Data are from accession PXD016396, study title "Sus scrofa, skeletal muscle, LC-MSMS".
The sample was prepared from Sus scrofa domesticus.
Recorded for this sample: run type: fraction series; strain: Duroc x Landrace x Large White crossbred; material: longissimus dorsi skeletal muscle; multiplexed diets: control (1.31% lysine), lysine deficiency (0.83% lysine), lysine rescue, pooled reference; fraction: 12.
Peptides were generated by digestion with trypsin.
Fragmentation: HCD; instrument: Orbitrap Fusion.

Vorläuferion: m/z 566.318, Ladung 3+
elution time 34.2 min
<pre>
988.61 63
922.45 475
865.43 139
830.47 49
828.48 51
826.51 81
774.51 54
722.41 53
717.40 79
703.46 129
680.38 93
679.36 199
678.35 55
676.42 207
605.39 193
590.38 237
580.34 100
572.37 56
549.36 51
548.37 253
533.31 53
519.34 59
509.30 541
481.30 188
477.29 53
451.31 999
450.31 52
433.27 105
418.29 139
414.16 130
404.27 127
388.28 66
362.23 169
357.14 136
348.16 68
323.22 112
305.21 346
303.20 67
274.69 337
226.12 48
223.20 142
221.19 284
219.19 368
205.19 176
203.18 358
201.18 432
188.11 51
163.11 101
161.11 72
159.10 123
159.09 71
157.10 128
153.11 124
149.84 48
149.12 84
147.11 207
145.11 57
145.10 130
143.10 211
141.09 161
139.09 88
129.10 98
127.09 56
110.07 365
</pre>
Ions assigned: 451.31 -> y1, 548.37 -> y2, 274.69 -> y2^2, 605.39 -> y3, 303.20 -> y3^2, 676.42 -> y4, 362.23 -> b1, 509.30 -> b2, 679.36 -> b4, 865.43 -> b6, 922.45 -> b7, 481.30 -> a2, 226.12 -> internal-AGP, 357.14 -> internal-P(ox)GAD, 414.16 -> internal-P(ox)GADG
Candidate: (itraq8)-GFP(ox)GADGVAGPK(itraq8)
Chance of being right: 0.75
Alternatives: n/a
Measured neutral mass: 1695.932 Da